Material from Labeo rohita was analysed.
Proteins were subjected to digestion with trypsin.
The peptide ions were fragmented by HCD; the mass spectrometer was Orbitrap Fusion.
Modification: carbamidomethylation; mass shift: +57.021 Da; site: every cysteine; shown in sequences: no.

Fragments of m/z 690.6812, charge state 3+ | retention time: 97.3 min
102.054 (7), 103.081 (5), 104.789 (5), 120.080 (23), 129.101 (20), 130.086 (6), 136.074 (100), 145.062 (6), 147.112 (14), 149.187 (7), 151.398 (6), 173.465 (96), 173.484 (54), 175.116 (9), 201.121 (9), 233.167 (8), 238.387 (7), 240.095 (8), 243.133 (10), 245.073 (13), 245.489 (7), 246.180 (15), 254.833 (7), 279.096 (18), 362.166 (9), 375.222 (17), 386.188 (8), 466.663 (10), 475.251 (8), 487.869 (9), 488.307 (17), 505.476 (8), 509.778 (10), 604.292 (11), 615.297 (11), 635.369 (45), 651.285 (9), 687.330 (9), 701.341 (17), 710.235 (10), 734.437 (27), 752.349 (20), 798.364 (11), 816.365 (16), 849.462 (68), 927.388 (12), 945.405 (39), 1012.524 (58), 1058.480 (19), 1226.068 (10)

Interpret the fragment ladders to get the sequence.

Precursor neutral mass is 2069.022 Da (m/z 690.6812, charge state 3+).

y ions in order from the C-terminus, measured from water plus a proton (19.018):
y1 147.112: +128.094 = K
y2 246.180: +99.068 = V
y3 375.222: +129.042 = E
y4 488.307: +113.085 = L/I
y5 635.369: +147.062 = F
y6 734.437: +99.068 = V
y7 849.462: +115.025 = D
y8 1012.524: +163.062 = Y
What is left from the last y ion to MH+: 1057.51 = an unread stretch

b ladder as read from the N-terminus, with a proton (1.007) as the base:
b(n) 701.341: +700.334 = an unread stretch
b(n) 816.365: +115.024 = D
b(n) 945.405: +129.040 = E
b(n) 1058.480: +113.075 = L/I

Combined: <gap 700.334>DELYDVFLEVK. These steps give only the mass of each gap. Mass does not tell L from I, so L stands for either.

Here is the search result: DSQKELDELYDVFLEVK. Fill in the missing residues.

700.334 = DSQKEL (calculated 700.339)
The peptide's calculated mass is 2069.020 Da.

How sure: 99%
What each peak is:
- 147.112: y1
- 246.180: y2
- 375.222: y3
- 488.307: y4
- 635.369: y5
- 734.437: y6
- 849.462: y7
- 1012.524: y8
- 701.341: b6
- 816.365: b7
- 945.405: b8
- 1058.480: b9
- 129.101: y1-H2O
- 130.086: y1-NH3
- 798.364: b7-H2O
- 927.388: b8-H2O
- 243.133: EL internal
- 245.073: DE internal
- 279.096: YD internal
- 362.166: DVF internal
- 475.251: DVFL internal
- 102.054: immonium E
- 120.080: immonium F
- 136.074: immonium Y